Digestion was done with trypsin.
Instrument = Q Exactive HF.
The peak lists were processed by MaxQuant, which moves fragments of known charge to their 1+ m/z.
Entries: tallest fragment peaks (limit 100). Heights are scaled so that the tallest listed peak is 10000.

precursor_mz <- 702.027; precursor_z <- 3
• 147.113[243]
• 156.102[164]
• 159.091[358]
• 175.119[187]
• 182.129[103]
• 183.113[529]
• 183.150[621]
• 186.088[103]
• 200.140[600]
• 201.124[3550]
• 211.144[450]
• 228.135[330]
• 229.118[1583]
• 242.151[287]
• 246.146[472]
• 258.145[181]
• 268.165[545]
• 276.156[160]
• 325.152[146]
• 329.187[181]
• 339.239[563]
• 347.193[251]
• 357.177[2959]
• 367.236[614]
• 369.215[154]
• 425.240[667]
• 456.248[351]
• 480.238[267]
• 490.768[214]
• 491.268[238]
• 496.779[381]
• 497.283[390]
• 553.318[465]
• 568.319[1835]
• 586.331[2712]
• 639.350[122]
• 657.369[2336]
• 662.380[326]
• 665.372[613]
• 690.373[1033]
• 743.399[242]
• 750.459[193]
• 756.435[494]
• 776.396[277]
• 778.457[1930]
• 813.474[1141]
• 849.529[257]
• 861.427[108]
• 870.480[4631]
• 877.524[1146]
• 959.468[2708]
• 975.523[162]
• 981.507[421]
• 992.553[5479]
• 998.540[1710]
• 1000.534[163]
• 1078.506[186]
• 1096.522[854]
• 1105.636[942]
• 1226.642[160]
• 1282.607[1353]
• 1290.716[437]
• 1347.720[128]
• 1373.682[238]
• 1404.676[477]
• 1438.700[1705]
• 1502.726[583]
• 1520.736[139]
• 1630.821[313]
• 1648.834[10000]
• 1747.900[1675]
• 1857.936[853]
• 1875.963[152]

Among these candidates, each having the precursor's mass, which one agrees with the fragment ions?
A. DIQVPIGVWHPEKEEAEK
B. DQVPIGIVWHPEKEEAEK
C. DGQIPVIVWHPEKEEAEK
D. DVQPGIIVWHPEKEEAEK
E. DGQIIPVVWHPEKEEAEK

A, namely DIQVPIGVWHPEKEEAEK. The number of matched b and y ions is 15 for A, 8 for B, 7 for C, 7 for D and 7 for E.

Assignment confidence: very high
Annotation:
ion	m/z
y14	1648.83
a2	201.12
b3	357.18
y8	959.47
y12	1438.70
y15	1747.90
b2	229.12
y10	1282.61
int(PIGVWH)	690.37
y9	1096.52
y16-H2O	1857.94
int(PI-CO)	183.15
int(VPIG)	367.24
int(QV-CO)	200.14
int(PIG)	268.17
int(PI)	211.14
immonium W	159.09
b4	456.25
int(QV)	228.14
y14-H2O	1630.82
int(IQ)	242.15
y13^2	776.40
y8^2	480.24
y3	347.19
y1	147.11
y2-H2O	258.15
y2	276.16
y16	1875.96